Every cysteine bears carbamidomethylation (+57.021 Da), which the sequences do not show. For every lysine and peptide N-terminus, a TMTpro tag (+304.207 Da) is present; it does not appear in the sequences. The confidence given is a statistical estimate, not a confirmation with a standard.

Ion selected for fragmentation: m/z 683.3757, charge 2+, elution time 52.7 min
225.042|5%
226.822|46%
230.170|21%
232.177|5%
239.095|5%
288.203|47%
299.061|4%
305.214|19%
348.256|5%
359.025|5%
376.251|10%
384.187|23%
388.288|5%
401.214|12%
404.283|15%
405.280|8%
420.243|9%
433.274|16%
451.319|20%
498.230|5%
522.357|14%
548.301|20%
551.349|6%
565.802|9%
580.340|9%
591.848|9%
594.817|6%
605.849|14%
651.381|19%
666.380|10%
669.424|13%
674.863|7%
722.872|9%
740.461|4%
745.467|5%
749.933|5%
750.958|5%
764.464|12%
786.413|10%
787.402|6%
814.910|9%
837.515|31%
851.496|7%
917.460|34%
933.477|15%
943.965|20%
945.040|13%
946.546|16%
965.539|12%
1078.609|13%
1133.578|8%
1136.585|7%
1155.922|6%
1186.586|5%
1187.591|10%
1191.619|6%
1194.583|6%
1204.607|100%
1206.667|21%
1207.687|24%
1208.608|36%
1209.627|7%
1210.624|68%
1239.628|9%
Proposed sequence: QFALSNPER (prob. 0.99)
PTMs: only the fixed ones; Matched intensity: 18%; Bond coverage: 6 of 8; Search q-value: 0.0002; Observed mass: 1364.737 Da
Fragment ions:
225.042|5% (?)
226.822|46% (?)
230.170|21% (?)
232.177|5% (?)
239.095|5% (?)
288.203|47% (?)
299.061|4% (?)
305.214|19% (intact tag)
348.256|5% (?)
359.025|5% (?)
376.251|10% (?)
384.187|23% (y3-NH3)
388.288|5% (?)
401.214|12% (y3)
404.283|15% (?)
405.280|8% (a1)
420.243|9% (?)
433.274|16% (b1)
451.319|20% (?)
498.230|5% (y4-NH3)
522.357|14% (?)
548.301|20% (?)
551.349|6% (?)
565.802|9% (?)
580.340|9% (b2)
591.848|9% (?)
594.817|6% (?)
605.849|14% (?)
651.381|19% (b3)
666.380|10% (?)
669.424|13% (?)
674.863|7% (parent-NH3(2+))
722.872|9% (?)
740.461|4% (?)
745.467|5% (?)
749.933|5% (?)
750.958|5% (?)
764.464|12% (b4)
786.413|10% (y7)
787.402|6% (?)
814.910|9% (?)
837.515|31% (?)
851.496|7% (b5)
917.460|34% (?)
933.477|15% (y8)
943.965|20% (?)
945.040|13% (?)
946.546|16% (?)
965.539|12% (b6)
1078.609|13% (?)
1133.578|8% (?)
1136.585|7% (?)
1155.922|6% (?)
1186.586|5% (?)
1187.591|10% (?)
1191.619|6% (?)
1194.583|6% (?)
1204.607|100% (?)
1206.667|21% (?)
1207.687|24% (?)
1208.608|36% (?)
1209.627|7% (?)
1210.624|68% (?)
1239.628|9% (?)

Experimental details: Cleaved with trypsin. The experiment used Orbitrap Fusion Lumos as its mass spectrometer.